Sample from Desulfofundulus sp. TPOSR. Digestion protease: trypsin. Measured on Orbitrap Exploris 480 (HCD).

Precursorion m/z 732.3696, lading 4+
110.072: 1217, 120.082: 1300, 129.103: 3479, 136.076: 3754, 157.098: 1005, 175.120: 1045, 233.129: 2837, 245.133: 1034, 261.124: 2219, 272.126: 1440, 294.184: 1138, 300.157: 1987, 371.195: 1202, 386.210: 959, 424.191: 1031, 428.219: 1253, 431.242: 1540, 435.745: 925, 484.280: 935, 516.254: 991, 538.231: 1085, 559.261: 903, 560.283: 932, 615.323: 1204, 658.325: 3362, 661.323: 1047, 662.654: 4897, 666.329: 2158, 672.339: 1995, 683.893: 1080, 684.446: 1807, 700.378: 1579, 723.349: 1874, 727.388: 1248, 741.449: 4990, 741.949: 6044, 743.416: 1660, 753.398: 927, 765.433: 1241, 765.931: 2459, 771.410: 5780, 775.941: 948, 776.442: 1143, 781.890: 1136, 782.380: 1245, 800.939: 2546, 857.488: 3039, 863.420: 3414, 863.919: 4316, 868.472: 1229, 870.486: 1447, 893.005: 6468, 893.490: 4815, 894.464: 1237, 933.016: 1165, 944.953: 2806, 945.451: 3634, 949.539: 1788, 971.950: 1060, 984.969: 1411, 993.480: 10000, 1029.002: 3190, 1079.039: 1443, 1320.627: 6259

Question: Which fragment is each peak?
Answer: {"294.184": "y2+ +FK", "431.242": "y3+ +H", "560.283": "y4+ +E", "723.349": "y5+ +Y", "1320.627": "y11+", "781.890": "y13++ +NK", "863.420": "y14++ +Y", "944.953": "y15++ +Y", "993.480": "y16++ +P", "662.654": "y16+++", "1029.002": "y17++ +A", "157.098": "b2+ +VG", "371.195": "b4+ +VD", "428.219": "b5+ +G", "658.325": "b7+ +VM", "771.410": "b8+ +L", "870.486": "b9+ +V", "984.969": "y16-NH3++", "753.398": "b8-H2O+", "129.103": "a2+", "743.416": "a8+", "233.129": "PY-CO internal", "245.133": "ML internal", "261.124": "PY internal", "272.126": "GVD internal", "424.191": "PYY internal", "538.231": "PYYN internal", "666.329": "PYYNK internal", "110.072": "immonium H", "120.082": "immonium F", "136.076": "immonium Y", "863.919": "y14++ 13C", "945.451": "y15++ 13C"}

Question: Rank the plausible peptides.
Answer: VGVDGVMLVAPYYNKPSQDGLYEHFK - 0.98

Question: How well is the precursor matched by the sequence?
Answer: Theory gives m/z 732.3666; the error is then +4.2 ppm.